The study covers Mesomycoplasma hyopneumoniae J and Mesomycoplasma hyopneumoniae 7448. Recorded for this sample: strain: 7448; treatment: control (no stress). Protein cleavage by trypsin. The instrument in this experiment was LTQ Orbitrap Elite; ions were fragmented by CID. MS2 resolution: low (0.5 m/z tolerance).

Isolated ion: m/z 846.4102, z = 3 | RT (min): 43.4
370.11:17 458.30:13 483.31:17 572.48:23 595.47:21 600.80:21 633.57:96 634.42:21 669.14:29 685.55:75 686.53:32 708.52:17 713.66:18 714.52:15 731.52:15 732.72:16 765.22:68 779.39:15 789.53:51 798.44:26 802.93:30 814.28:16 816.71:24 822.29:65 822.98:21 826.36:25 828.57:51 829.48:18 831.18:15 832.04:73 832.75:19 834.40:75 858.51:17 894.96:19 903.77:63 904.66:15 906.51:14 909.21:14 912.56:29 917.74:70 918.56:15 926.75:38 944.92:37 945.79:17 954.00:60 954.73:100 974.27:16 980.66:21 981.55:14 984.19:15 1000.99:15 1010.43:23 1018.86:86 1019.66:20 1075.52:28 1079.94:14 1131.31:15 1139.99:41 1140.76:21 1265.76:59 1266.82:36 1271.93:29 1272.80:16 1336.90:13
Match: EEELETYN[+0.9840]PKDEFNILNPLTK
Confidence in the match: 80%
Lower-ranked matches: EEELETYNPKDEFN[+0.9840]ILNPLTK, probability 10%
Protein match: Putative P216 surface protein (MHJ_0493, Q4A9J2)
Location: 1274-1294
Observed mass: 2536.209 Da
Matched peaks under the best match:
370.11 17 b(3)-H2O
458.30 13 y(4)
483.31 17 b(4)-H2O
572.48 23 y(5)
595.47 21 unassigned
600.80 21 unassigned
633.57 96 unassigned
634.42 21 unassigned
669.14 29 unassigned
685.55 75 y(6)
686.53 32 y(6) iso1
708.52 17 unassigned
713.66 18 unassigned
714.52 15 unassigned
731.52 15 unassigned
732.72 16 unassigned
765.22 68 y(13)^2+
779.39 15 unassigned
789.53 51 unassigned
798.44 26 y(7)
802.93 30 unassigned
814.28 16 unassigned
816.71 24 unassigned
822.29 65 y(14)^2+
822.98 21 unassigned
826.36 25 unassigned
828.57 51 unassigned
829.48 18 unassigned
831.18 15 unassigned
832.04 73 unassigned
832.75 19 unassigned
834.40 75 unassigned
858.51 17 unassigned
894.96 19 unassigned
903.77 63 y(15)^2+
904.66 15 unassigned
906.51 14 unassigned
909.21 14 unassigned
912.56 29 y(8)
917.74 70 unassigned
918.56 15 unassigned
926.75 38 b(15)^2+
944.92 37 unassigned
945.79 17 unassigned
954.00 60 unassigned
954.73 100 y(16)^2+
974.27 16 unassigned
980.66 21 unassigned
981.55 14 unassigned
984.19 15 unassigned
1000.99 15 unassigned
1010.43 23 unassigned
1018.86 86 y(17)^2+
1019.66 20 unassigned
1075.52 28 y(18)^2+
1079.94 14 unassigned
1131.31 15 unassigned
1139.99 41 y(19)^2+
1140.76 21 unassigned
1265.76 59 unassigned
1266.82 36 unassigned
1271.93 29 unassigned
1272.80 16 unassigned
1336.90 13 unassigned